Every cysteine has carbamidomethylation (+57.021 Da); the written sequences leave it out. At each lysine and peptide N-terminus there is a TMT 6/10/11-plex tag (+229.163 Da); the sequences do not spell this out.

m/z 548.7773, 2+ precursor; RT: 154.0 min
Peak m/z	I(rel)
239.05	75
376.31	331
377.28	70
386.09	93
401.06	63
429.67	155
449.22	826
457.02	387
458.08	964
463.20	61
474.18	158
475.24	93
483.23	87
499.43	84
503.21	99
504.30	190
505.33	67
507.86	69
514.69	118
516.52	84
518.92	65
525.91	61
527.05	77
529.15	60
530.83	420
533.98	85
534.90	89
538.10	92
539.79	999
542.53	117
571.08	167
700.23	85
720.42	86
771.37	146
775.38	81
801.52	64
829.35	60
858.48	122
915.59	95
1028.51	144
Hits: {"FPPEASGY": 0.99}
PTMs: only the fixed ones | Calculated mass: 1095.5440 Da | Precursor error: -3.6 ppm | Matched intensity: 27% | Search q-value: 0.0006 | Observed mass: 1095.540 Da
Marked peaks: y2 = 239.05; b2 = 474.18; precursor-H2O(2+) = 539.79; b3 = 571.08; b4 = 700.23; y7 = 720.42; b5 = 771.37; b6 = 858.48; b7 = 915.59

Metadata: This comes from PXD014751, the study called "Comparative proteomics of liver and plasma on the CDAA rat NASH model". Sample organism: Rattus norvegicus. Sample details: strain: Han Wistar (RjHan:WI); time: 12 weeks on diet; diet: CDAA and CSAA animals mixed in one TMT plex. enzyme=trypsin. The instrument in this experiment was Orbitrap Fusion Lumos; ions were fragmented by CID. Expect fragment mass errors of up to 0.5 m/z.